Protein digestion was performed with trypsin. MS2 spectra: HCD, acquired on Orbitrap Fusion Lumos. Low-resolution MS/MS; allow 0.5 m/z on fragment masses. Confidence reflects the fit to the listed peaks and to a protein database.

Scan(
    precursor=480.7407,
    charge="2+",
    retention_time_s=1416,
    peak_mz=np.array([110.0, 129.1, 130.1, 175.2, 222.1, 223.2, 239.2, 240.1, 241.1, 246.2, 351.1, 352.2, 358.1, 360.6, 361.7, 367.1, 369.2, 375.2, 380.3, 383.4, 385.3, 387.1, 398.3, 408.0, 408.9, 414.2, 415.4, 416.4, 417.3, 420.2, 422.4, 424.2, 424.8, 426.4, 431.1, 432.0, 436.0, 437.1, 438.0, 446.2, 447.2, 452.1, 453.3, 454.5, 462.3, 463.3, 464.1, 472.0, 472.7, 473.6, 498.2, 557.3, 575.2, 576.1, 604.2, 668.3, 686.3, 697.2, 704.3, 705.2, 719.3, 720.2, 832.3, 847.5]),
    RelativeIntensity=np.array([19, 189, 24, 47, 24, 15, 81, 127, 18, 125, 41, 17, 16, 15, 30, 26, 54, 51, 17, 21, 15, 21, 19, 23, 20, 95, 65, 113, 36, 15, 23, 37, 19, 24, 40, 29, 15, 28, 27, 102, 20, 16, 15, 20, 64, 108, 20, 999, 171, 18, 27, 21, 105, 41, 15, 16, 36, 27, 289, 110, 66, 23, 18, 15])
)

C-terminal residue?
Arginine, symbol R.

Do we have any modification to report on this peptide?
The answer is no.

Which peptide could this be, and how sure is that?
* QKEEAEAR: confident

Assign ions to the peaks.
y(1) 175.2
y(2) 246.2
y(3) 375.2
y(4) 446.2
y(5) 575.2
y(6) 704.3
y(5)-H2O 557.3
y(6)-H2O 686.3
b(2)-H2O 239.2
b(2)-NH3 240.1
b(3)-NH3 369.2
b(4)-NH3 498.2
b(6)-H2O 697.2
p-H2O++ 472.0
y(4) isotope 447.2
y(5) isotope 576.1
y(6) isotope 705.2

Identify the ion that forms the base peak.
The peak at m/z 472.0 comes from p-H2O++, that is, the whole peptide after loss of water.